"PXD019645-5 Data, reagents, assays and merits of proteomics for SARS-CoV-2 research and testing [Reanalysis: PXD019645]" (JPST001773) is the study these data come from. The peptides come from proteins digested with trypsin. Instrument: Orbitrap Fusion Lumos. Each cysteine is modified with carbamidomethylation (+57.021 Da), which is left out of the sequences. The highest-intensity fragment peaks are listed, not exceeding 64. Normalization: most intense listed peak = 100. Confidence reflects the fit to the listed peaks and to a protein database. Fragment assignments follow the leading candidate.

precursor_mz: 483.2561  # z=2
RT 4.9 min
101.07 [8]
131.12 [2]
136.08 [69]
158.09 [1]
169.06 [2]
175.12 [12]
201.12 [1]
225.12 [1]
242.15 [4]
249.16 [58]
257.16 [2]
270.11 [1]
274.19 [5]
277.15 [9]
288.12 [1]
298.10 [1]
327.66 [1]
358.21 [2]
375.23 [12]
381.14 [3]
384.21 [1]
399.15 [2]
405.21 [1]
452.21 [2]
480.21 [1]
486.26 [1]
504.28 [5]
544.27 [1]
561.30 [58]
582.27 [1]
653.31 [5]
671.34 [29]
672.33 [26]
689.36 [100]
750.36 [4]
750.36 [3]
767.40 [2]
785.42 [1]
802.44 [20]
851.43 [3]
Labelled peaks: 175.12 is y1 +R, 274.19 is y2 +V, 375.23 is y3 +T, 504.28 is y4 +E, 561.30 is y5 +G, 689.36 is y6 +Q, 802.44 is y7 +L, 277.15 is b2 +YL, 405.21 is b3 +Q, 158.09 is y1-17, 257.16 is y2-17, 358.21 is y3-17, 544.27 is y5-17, 671.34 is y6-18, 672.33 is y6-17, 785.42 is y7-17, 249.16 is a2, 201.12 is internal TV, 242.15 is internal LQ, 270.11 is internal GET-18, 288.12 is internal GET, 101.07 is imm Q, 136.08 is imm Y
Plausible peptides:
* YLQGETVR	high
Mods: none
Elemental formula: C42H68N12O14
Monoisotopic mass: 964.4978 Da
Explained intensity: 92%
Bonds covered: 7 of 7
Order not shown by the fragments: none